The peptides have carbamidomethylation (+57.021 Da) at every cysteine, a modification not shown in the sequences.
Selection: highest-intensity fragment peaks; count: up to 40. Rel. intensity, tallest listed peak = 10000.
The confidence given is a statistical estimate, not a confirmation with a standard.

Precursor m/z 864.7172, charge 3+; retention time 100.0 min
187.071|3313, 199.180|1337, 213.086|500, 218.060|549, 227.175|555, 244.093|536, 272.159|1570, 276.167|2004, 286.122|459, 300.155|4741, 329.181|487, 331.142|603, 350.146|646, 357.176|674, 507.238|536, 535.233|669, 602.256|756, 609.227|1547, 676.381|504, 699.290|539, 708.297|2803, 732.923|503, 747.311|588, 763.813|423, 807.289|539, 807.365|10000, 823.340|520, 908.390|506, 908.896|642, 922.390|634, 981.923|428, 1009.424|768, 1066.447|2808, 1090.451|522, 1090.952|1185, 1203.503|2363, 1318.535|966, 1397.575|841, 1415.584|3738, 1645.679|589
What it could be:
1. GEILGCFGLTEPN[+0.9840]HGSDPSSMETR [0.99]
PTMs: deamidation on N13
Molecular formula: C107H166N30O41S2
Backbone bonds with an ion: 14 of 23
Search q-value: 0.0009
Protein match: Glutaryl-CoA dehydrogenase, mitochondrial (LOC127355965, A0A8C4NQ09)
Location: 173-196
Measured neutral mass: 2591.130 Da
Order not shown by the fragments: G1-E2, G5-C6, G8-L9, T10-E11, P18-E22, T23-R24
Peaks accounted for: 187.071 b2; 199.180 int. IL-28; 213.086 int. PN[+0.9840]; 218.060 int. GC; 227.175 int. IL; 272.159 a3; 276.167 y2; 300.155 b3; 331.142 int. LGC; 350.146 int. PN[+0.9840]H; 602.256 y11^2; 609.227 int. PN[+0.9840]HGSD; 699.290 y13-18^2; 708.297 y13^2; 763.813 y14-18^2; 807.365 y7; 823.340 y15^2; 908.390 y17^2; 908.896 y17^2 M+1; 922.390 y8; 981.923 y18^2; 1009.424 y9; 1066.447 y10; 1090.451 y20^2; 1090.952 y20^2 M+1; 1203.503 y11; 1318.535 y12; 1397.575 y13-18; 1415.584 y13; 1645.679 y15

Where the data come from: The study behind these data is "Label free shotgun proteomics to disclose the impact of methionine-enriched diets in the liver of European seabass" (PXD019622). The sample analysed here came from Dicentrarchus labrax. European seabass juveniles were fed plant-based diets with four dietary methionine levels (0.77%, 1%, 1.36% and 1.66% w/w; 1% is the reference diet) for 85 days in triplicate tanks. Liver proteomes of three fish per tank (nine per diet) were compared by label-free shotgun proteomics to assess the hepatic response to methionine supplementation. Recorded for this sample: material: liver; time: 85 days of feeding. The proteins underwent trypsin digestion. The instrument in this experiment was Q Exactive.